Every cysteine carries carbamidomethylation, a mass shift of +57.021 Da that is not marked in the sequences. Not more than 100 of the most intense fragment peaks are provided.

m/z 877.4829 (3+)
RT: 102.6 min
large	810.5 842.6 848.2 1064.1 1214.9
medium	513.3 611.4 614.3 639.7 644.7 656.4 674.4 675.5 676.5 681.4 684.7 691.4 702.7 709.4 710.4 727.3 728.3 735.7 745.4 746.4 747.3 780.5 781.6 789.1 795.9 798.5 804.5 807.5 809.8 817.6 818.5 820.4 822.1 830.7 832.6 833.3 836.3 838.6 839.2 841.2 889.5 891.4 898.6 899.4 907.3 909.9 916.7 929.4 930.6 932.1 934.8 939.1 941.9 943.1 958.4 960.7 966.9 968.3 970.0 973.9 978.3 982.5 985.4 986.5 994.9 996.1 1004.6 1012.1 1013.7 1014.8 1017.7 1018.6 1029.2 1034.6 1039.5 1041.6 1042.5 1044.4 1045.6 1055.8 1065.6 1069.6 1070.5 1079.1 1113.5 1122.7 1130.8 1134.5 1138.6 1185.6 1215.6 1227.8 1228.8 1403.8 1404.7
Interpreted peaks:
  675.5 y_7
  676.5 y_7 13C
  702.7 b_13(2+)
  746.4 y_8
  747.3 y_8 13C
  807.5 b_15(2+)
  810.5 b_24(3+)
  817.6 y_9
  818.5 y_9 13C
  839.2 y_25(3+)
  848.2 b_25(3+)
  916.7 y_18(2+)
  930.6 y_10
  943.1 b_18(2+)
  1017.7 y_11
  1018.6 y_11 13C
  1130.8 y_12
  1214.9 b_24(2+)
  1227.8 y_13
  1228.8 y_13 13C
  1403.8 b_13
  1404.7 b_13 13C
Leading candidate: DGKVIKGTSWETTPISIAASISKGLA (prob. 90%)
Mods: none; Molecular formula: C117H196N30O38; Precursor error: -2.2 ppm; Matched intensity: 30%; Bond coverage: 11 of 25; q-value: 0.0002; From protein: Threonine--tRNA ligase, cytoplasmic (ths1, P87144); Taxon: Schizosaccharomyces pombe; Precursor neutral mass: 2629.427 Da

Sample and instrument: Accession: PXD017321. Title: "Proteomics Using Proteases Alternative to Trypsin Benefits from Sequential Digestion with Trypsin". Origin (species): Schizosaccharomyces pombe OY26. The sample: strain: oy26; material: whole cell lysate; extract: in-gel digest with AspN. The proteins had been digested by Asp-N. Note that the data were acquired on LTQ Orbitrap Elite with CID fragmentation. Low-resolution MS/MS; allow 0.5 m/z on fragment masses.